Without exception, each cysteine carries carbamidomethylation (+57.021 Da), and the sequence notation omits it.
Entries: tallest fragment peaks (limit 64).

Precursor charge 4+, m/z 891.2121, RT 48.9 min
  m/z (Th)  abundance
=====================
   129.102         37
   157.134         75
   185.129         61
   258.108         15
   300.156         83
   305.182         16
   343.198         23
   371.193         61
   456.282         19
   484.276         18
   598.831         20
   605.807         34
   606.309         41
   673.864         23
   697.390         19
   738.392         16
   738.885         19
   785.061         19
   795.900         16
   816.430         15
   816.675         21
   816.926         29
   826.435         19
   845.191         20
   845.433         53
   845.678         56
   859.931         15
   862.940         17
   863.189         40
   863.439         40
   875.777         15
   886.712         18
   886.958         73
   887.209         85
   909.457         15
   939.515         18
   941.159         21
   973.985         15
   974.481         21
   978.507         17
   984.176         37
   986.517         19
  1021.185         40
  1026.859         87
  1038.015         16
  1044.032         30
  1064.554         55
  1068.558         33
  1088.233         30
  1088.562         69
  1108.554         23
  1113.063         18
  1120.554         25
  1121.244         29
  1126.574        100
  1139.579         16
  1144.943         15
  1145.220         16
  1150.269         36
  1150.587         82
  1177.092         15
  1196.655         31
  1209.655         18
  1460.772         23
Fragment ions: 1126.57 (y28(3+)), 1026.86 (y25(3+)), 887.21 (precursor-17(4+) 13C), 300.16 (b3), 157.13 (a2), 886.96 (precursor-17(4+)), 1088.56 (y27(3+) 13C), 185.13 (b2), 371.19 (b4), 1064.55 (y26(3+)), 863.19 (y29(4+) 13C), 863.44 (y29(4+) 13C2), 984.18 (y24(3+)), 129.10 (y1-18), 1068.56 (y9), 1196.66 (y10), 1044.03 (y17(2+)), 1088.23 (y27(3+)), 816.93 (y27(4+) 13C2), 1108.55 (y18(2+)), 343.20 (a4), 673.86 (b12(2+)), 816.68 (y27(4+) 13C), 974.48 (b17(2+) 13C), 941.16 (y23(3+)), 598.83 (y10(2+)), 785.06 (y19(3+)), 456.28 (a5), 826.44 (y7), 697.39 (y6), 986.52 (y16(2+)), 939.52 (y8), 484.28 (b5), 1209.66 (b11), 886.71 (precursor-18(4+)), 862.94 (y29(4+)), 305.18 (y3), 738.39 (b13(2+)), 1038.02 (b18(2+)), 795.90 (b14(2+)), 859.93 (b15(2+)), 258.11 (internal QE), 816.43 (y27(4+)), 909.46 (b16(2+)), 1177.09 (y19(2+)), 973.99 (b17(2+))
Possible sequences:
- LADALQELRAQHEDQVEQYKKELEKTYSAK (confidence 99%)
Elemental formula: C155H249N43O53
Mass error: +2.3 ppm
Matched intensity: 74%
Backbone bonds with an ion: 21 of 29
Protein's organism: Homo sapiens

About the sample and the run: The sample is from Homo sapiens. Cleaved with trypsin. The method of fragmentation was HCD.